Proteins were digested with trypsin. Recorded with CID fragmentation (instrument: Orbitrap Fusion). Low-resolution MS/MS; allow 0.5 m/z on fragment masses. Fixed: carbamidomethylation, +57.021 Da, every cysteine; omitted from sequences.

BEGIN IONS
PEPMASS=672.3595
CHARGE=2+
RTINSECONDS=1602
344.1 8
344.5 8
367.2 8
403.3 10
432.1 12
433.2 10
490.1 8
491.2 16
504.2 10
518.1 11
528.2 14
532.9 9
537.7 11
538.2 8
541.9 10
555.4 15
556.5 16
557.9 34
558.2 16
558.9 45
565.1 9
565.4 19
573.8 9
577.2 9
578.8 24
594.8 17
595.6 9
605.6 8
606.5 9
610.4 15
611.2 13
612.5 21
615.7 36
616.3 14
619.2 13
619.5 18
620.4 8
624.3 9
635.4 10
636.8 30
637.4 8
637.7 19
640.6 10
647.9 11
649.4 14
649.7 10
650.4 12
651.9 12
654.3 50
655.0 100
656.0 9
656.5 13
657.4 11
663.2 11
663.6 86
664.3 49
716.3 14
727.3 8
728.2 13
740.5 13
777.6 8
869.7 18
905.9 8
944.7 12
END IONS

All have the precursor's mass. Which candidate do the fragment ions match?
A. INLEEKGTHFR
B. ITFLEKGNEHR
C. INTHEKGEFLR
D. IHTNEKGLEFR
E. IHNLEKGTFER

B (ITFLEKGNEHR). Ion types: b and y; matched: 3 for A, 7 for B, 3 for C, 2 for D and 2 for E.

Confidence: very strong, 99%
Explained peaks:
m/z 555.4: y4
m/z 612.5: y5
m/z 740.5: y6
m/z 869.7: y7
m/z 538.2: y4-NH3
m/z 663.6: precursor-H2O 2+